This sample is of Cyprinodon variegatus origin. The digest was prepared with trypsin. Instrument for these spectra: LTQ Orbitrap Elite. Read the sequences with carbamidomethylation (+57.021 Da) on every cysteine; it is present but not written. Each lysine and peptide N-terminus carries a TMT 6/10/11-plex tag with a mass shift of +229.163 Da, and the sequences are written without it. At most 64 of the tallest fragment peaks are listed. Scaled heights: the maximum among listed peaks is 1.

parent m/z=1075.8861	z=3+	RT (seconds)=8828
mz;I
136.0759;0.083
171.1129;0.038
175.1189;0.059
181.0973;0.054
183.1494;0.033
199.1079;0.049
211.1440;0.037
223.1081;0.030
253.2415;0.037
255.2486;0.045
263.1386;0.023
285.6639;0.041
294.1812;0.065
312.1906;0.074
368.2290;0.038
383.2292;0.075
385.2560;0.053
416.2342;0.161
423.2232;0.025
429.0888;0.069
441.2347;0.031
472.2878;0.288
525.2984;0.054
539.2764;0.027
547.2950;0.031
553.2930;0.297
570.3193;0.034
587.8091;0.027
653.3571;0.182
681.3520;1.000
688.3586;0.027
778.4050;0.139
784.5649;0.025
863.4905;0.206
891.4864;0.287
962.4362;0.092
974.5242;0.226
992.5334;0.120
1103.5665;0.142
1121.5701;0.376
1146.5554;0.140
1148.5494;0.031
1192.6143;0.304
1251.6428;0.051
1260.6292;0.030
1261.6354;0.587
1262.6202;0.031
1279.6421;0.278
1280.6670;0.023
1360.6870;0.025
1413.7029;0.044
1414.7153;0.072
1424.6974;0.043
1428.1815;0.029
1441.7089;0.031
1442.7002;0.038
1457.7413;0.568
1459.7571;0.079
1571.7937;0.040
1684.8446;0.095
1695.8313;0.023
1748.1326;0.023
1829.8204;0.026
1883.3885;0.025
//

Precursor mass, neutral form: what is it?
3224.636 Da, found by subtracting 1.00728 from the m/z and multiplying the difference by 3.

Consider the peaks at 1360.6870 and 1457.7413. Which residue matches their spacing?
The observed gap, 97.0543, agrees with the residue mass of proline (P), 97.0528.

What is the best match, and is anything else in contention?
ADHQPLTEASYVNIPTIALCNTDSPLR (confidence 0.99)

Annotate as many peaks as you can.
y1	175.1189
y3	385.2560
y4	472.2878
y6	688.3586
y8	962.4362
y10	1146.5554
y12	1360.6870
y13	1457.7413
b2	416.2342
b3	553.2930
b4	681.3520
b5	778.4050
b6	891.4864
b7	992.5334
b8	1121.5701
b9	1192.6143
b10	1279.6421
b11	1442.7002
y3-NH3	368.2290
b7-H2O	974.5242
b8-H2O	1103.5665
b9-H2O^2	587.8091
b10-H2O	1261.6354
b10-NH3	1262.6202
b11-H2O	1424.6974
b21-H2O^2	1260.6292
a3	525.2984
a4	653.3571
a6	863.4905
a10	1251.6428
a11	1414.7153
int. PT-CO	171.1129
int. PT-H2O	181.0973
int. PL-CO	183.1494
int. PT	199.1079
int. PL	211.1440
int. YV	263.1386
int. PLT-H2O	294.1812
int. PLT	312.1906
int. PTIA	383.2292
int. PLTE	441.2347
immonium Y	136.0759

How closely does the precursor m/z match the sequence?
Computed m/z 1075.8852, giving +0.8 ppm error.